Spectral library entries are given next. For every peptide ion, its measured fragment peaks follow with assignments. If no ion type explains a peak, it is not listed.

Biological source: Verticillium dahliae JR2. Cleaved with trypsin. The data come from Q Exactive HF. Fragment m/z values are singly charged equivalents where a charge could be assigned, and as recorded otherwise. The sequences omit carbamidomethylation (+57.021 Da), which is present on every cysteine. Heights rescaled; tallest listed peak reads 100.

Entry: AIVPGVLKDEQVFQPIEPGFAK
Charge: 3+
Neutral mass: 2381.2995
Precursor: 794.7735
ProductMz|relative abundance|annotation
183.149|8|internal PI-CO
185.129|42|b2
211.144|7|internal PI
218.150|3|y2
254.151|17|internal VPG
276.134|6|internal FQ
284.197|3|b3
302.149|7|internal PGF
340.187|3|internal PIE
365.220|2|y3
367.233|10|internal IVPG
373.186|9|internal FQP
429.739|8|y8^2
495.329|2|internal PGVLK
519.294|82|y5
610.354|6|internal PGVLKD
630.319|10|y6-H2O
648.334|12|y6
761.414|7|y7
840.447|2|y8-H2O
858.472|100|y8
968.517|5|y9-H2O
969.503|18|y9-NH3
986.522|6|y9
1133.596|16|y10
1150.652|3|b11
1232.671|2|y11
1604.777|3|y14
2082.104|4|y19-NH3
2099.111|21|y19
//
Confidence: 0.99

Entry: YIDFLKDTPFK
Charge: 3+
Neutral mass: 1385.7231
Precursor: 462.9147
ProductMz|relative abundance|annotation
120.081|23|F immonium
129.103|22|y1-H2O
130.087|10|y1-NH3
136.076|100|Y immonium
147.113|11|y1
201.123|4|internal ID-CO
217.134|4|internal PF-CO
229.119|5|internal ID
235.108|24|internal DF-CO
242.186|3|internal LK
245.129|4|internal PF
249.160|31|a2
263.104|11|internal DF
277.156|3|b2
294.181|7|y2
345.177|1|internal KDT
376.188|7|internal IDF
391.235|22|y3
392.181|4|b3
424.747|2|y7^2
492.283|11|y4
589.298|4|y5-H2O
607.310|13|y5
612.335|3|y10^2
735.404|22|y6
848.490|14|y7
995.557|11|y8
1110.582|15|y9
//
Confidence: 0.99